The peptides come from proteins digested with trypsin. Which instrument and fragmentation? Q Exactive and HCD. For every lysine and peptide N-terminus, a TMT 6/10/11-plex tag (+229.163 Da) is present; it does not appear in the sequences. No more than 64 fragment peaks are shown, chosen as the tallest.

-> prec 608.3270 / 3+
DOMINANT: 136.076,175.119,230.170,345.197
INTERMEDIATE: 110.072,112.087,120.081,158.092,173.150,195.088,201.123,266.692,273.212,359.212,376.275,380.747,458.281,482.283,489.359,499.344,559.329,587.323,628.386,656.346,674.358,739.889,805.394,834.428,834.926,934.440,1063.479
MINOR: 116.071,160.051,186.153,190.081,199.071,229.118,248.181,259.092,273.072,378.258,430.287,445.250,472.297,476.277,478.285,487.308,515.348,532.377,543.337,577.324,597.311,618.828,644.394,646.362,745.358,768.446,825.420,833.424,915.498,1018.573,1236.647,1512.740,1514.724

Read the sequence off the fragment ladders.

The neutral mass is 1821.959 Da for the 3+ precursor at m/z 608.3270.

Reading from the C-terminal end, the y series starts at water plus a proton (19.018):
y1 175.119: +156.101 = R
y2 532.377: +357.258 = K(+229.16)
y(n) 1018.573: +486.196 = an unresolved gap
y(n) 1236.647: +218.074 = tentatively A + M(+15.99), or M + S, order unknown
Delta mass, final y ion to intact peptide (MH+): 586.32 = an unresolved gap

b ions in order from the N-terminus, measured from a proton (1.007):
b1 345.197: +344.190 = D with the terminal +229.16
b2 458.281: +113.084 = L/I
b3 587.323: +129.042 = E
b4 674.358: +87.035 = S
b5 805.394: +131.036 = M
b6 934.440: +129.046 = E
b7 1063.479: +129.039 = E

Joining the ladders at b 1063.479 and y 532.377: 228.12 = tentatively D + L/I, or E + V, order unknown

Result: DLESMEE<228.12>KR, incomplete where a mass is shown. Mass does not tell L from I, so L stands for either.

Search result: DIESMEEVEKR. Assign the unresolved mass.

The gap of 228.12 is VE, calculated 228.111.
Its calculated mass is 1821.955 Da, and the precursor gives 1821.959.

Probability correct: 99%
Peak identities: immonium R-NH3 at 112.087; y1-NH3 at 158.092; y1 at 175.119; internal-EV-CO at 201.123; internal-EV at 229.118; cleaved tag at 230.170; internal-EE at 259.092; y2++ at 266.692; b1 at 345.197; y4++ at 380.747; a2 at 430.287; b2 at 458.281; internal-EK at 487.308; y2-NH3 at 515.348; y2 at 532.377; a3 at 559.329; b3 at 587.323; y8++ at 618.828; y3-NH3 at 644.394; a4 at 646.362; b4-H2O at 656.346; b4 at 674.358; y10++ at 739.889; b5 at 805.394; b6 at 934.440; y6 at 1018.573; b7 at 1063.479; y8 at 1236.647